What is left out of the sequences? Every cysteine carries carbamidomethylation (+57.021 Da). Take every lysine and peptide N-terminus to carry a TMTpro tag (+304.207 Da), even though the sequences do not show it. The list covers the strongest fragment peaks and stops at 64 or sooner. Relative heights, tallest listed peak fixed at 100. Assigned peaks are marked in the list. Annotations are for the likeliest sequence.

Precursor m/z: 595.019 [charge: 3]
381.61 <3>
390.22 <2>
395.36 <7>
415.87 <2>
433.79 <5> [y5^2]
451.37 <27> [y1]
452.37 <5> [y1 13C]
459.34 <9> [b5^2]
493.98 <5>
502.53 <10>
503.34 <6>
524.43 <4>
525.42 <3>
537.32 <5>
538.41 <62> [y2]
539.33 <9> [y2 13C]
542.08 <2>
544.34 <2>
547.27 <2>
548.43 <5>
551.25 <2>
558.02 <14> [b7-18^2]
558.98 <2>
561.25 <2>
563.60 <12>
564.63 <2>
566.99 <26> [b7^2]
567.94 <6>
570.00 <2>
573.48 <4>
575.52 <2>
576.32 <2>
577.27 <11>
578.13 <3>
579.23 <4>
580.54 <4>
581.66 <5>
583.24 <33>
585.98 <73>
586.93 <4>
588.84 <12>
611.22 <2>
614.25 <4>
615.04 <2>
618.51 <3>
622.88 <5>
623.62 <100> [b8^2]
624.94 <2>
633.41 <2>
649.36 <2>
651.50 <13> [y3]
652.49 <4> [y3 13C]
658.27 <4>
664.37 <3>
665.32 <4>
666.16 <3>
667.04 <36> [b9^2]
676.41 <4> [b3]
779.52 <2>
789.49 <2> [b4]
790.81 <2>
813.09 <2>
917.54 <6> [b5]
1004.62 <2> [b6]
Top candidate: EIELQSQLSK
Assignment confidence: 0.99
Mods: only the fixed ones | Calculated mass: 1782.0384 Da | Backbone bonds with an ion: 7 of 9 | Source protein: Keratin, type I cytoskeletal 9 (KRT9, P35527) | Protein's organism: Homo sapiens | Measured neutral mass: 1782.035 Da | Specificity: one end was not made by the enzyme | Stretches of unproven order: E1-E3

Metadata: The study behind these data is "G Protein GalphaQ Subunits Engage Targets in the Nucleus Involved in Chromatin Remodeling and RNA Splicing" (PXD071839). The material is from Homo sapiens. Conditions of this sample: strain: HEK293A; material: cells; extract: streptavidin pulldown of biotinylated proteins; multiplexed conditions: Galphaq(Q209L)-TurboID, Galphaq(wild type)-TurboID, TurboID-CaaX control. Protease for the digest: trypsin. Spectra were recorded on Orbitrap Fusion using CID fragmentation. Fragments were measured at unit resolution, so match them within 0.5 m/z.